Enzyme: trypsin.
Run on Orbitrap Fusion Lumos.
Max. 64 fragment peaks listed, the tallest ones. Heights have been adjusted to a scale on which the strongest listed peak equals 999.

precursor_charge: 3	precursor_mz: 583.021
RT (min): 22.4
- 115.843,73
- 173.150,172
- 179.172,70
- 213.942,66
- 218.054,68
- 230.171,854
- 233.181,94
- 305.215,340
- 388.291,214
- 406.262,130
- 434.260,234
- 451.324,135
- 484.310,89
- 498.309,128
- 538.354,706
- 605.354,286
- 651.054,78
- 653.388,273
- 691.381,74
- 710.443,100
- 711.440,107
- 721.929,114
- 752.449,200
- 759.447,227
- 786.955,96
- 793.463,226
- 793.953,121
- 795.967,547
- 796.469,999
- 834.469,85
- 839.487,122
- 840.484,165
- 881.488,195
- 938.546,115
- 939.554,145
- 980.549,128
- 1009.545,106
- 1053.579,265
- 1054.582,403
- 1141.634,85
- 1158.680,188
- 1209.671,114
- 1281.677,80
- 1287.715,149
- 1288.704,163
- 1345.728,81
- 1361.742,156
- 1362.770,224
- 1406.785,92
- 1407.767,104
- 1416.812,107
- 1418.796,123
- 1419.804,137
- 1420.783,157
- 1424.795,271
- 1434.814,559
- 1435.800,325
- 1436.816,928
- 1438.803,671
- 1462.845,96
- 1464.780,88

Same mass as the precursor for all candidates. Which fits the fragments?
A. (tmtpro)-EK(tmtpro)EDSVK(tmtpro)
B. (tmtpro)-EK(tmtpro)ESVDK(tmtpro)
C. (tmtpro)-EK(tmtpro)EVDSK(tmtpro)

C, (tmtpro)-EK(tmtpro)EVDSK(tmtpro). Matched b and y fragment ions: 5 for A, 5 for B and 8 for C.

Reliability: confident
Matched peaks:
451.32	y(1)
538.35	y(2)
653.39	y(3)
752.45	y(4)
881.49	y(5)
434.26	b(1)
498.31	b(3) 2+
605.35	b(5) 2+
406.26	a(1)
305.22	cleaved tag